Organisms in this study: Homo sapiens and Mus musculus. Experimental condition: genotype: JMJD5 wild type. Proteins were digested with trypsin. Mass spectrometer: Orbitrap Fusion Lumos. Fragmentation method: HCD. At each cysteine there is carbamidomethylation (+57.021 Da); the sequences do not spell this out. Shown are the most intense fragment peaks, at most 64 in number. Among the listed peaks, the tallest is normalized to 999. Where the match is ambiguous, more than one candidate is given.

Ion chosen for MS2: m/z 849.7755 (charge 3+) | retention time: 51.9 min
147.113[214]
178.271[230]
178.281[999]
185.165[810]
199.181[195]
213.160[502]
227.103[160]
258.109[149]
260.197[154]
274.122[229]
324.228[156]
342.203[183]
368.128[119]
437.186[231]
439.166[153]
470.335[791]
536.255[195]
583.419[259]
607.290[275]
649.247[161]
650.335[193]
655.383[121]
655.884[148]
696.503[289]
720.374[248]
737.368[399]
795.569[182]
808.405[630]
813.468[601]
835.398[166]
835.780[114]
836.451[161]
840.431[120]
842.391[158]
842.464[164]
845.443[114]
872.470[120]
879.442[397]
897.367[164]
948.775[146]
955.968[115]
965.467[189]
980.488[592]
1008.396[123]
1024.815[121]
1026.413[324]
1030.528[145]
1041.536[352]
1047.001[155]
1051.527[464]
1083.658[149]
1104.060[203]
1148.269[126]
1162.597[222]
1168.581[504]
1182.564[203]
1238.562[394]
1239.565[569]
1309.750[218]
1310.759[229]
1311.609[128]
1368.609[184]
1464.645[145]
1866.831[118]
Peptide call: VLEFNCRFGDPECQVILPLLK
Est. probability: 99%
Close rivals: n/a
Elemental formula: C115H183N29O32S2; Calculated mass: 2546.3025 Da; Precursor error: +0.8 ppm; Bond coverage: 10 of 20; Measured neutral mass: 2546.305 Da
Fragment matches: y1 147.113; a2 185.165; b2 213.160; y2 260.197; internal ILP 324.228; b3 342.203; y4 470.335; y5 583.419; y11 2+ 655.383; y11 2+ iso1 655.884; y6 696.503; y7 795.569; y9 1083.658; b10 1238.562; y11 1309.750; y11 iso1 1310.759; b12 1464.645
Likely co-fragmented peptide: LCYVALDFEQEMATAASSSSLEK (3+), giving b2 274.122; b3 437.186; b4 536.255; b5 607.290; y6 650.335; b6 720.374; y7 737.368; y8 808.405; b7 835.398; y9 879.442; y10 980.488; y11 1051.527; y12 1182.564; b10 1239.565; y13 1311.609; b11 1368.609